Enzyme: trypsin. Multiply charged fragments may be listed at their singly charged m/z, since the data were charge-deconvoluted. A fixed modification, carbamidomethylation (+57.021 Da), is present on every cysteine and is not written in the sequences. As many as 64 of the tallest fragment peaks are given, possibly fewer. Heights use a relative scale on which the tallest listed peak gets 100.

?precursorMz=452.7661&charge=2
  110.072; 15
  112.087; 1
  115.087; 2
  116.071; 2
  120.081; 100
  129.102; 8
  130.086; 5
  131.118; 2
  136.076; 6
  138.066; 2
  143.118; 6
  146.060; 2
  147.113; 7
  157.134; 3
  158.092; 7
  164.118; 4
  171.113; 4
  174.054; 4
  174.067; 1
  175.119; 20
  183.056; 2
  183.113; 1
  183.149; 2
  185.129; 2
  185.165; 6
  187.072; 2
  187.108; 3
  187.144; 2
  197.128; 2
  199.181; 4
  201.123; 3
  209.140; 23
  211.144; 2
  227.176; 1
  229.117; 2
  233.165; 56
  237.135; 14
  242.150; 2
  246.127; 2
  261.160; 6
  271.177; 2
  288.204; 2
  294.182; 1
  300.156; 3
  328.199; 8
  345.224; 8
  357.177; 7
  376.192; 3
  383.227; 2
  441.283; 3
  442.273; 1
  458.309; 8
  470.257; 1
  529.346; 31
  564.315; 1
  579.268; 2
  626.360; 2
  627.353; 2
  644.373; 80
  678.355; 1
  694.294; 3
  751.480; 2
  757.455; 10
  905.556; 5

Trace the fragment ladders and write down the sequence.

At charge 2+, a precursor m/z of 452.7661 gives a neutral mass of 903.518 Da.

Here is the y series, read from the C-terminus and starting from water plus a proton (19.018):
y1 175.119: +156.101 = R
y2 288.204: +113.085 = L/I
y3 345.224: +57.020 = G
y4 458.309: +113.085 = L/I
y5 529.346: +71.037 = A
y6 644.373: +115.027 = D
y7 757.455: +113.082 = L/I
Taking the last y ion from MH+ leaves 147.07 = F

The match is FIDALGIR (calculated mass 903.518 Da). These steps cannot tell L from I.

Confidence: secure, 99%
Labelled peaks: 175.12 [y1] | 288.20 [y2] | 345.22 [y3] | 458.31 [y4] | 529.35 [y5] | 644.37 [y6] | 757.46 [y7] | 261.16 [b2] | 158.09 [y1-NH3] | 271.18 [y2-NH3] | 328.20 [y3-NH3] | 441.28 [y4-NH3] | 626.36 [y6-H2O] | 627.35 [y6-NH3] | 233.17 [a2] | 143.12 [int LG-CO] | 157.13 [int AL-CO] | 171.11 [int LG] | 185.13 [int AL] | 187.07 [int DA] | 201.12 [int ID-CO] | 229.12 [int ID] | 242.15 [int ALG] | 300.16 [int IDA] | 357.18 [int DALG] | 112.09 [imm R-NH3] | 120.08 [imm F]